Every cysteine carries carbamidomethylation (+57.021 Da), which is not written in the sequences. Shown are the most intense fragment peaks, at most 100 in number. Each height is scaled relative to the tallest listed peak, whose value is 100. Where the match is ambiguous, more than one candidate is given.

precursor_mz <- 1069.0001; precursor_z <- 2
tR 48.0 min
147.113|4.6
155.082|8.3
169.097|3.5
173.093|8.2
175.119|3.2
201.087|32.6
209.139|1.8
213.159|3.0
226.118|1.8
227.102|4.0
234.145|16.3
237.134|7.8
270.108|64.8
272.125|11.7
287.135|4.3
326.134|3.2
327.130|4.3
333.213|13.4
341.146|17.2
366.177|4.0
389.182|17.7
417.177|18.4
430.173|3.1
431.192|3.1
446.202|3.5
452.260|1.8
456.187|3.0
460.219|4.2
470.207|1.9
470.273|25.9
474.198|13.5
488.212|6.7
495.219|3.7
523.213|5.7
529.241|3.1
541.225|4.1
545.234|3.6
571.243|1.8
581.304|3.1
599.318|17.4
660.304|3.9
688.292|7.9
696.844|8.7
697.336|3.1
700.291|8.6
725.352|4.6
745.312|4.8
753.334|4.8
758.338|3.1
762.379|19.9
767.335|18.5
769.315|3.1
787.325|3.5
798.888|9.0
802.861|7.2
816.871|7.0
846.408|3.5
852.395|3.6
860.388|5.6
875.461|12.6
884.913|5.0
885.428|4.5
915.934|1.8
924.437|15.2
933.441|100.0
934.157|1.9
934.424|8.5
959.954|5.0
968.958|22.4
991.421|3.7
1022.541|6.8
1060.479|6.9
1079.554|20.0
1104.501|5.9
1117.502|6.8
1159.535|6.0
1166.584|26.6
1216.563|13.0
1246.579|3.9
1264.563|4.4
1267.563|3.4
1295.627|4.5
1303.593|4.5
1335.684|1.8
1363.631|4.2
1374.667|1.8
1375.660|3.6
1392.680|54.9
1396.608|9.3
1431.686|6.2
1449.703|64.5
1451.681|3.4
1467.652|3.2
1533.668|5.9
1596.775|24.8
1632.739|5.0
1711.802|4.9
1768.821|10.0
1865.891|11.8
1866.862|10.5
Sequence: AEAPGDFGPESGFLYEHVSK
Conf.: 0.99
Error: +2.6 ppm; Share of listed intensity explained: 74%; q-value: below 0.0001; Species: Frankia alni; Neutral mass: 2135.986 Da; Order not fixed by the main ion series: A1-E2, G12-F13
Fragment matches: 147.113 (y1) | 155.082 (int(PG)) | 169.097 (int(AP)) | 173.093 (a2) | 201.087 (b2) | 209.139 (int(HV-CO)) | 226.118 (int(APG)) | 227.102 (int(PE)) | 234.145 (y2) | 237.134 (int(HV)) | 270.108 (int(PGD)) | 272.125 (b3) | 333.213 (y3) | 341.146 (int(APGD)) | 366.177 (int(EHV)) | 417.177 (int(PGDF)) | 430.173 (int(YEH)) | 431.192 (int(FGPE)) | 452.260 (y4-H2O) | 470.273 (y4) | 474.198 (int(PGDFG)) | 523.213 (b6-H2O) | 529.241 (int(YEHV)) | 541.225 (b6) | 581.304 (y5-H2O) | 599.318 (y5) | 660.304 (a7) | 688.292 (b7) | 696.844 (y12++) | 725.352 (y13++) | 745.312 (b8) | 762.379 (y6) | 798.888 (y14++) | 875.461 (y7) | 884.913 (y16++) | 924.437 (y17-H2O++) | 933.441 (y17++) | 959.954 (y18-H2O++) | 968.958 (y18++) | 1060.479 (precursor-NH3++) | 1079.554 (y9) | 1166.584 (y10) | 1295.627 (y11) | 1374.667 (y12-H2O) | 1375.660 (y12-NH3) | 1392.680 (y12) | 1431.686 (y13-H2O) | 1449.703 (y13) | 1596.775 (y14) | 1711.802 (y15) | 1768.821 (y16)

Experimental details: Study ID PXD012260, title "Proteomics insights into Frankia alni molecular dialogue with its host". Origin (species): Frankia alni ACN14a. The proteins underwent trypsin digestion. Which instrument? Q Exactive.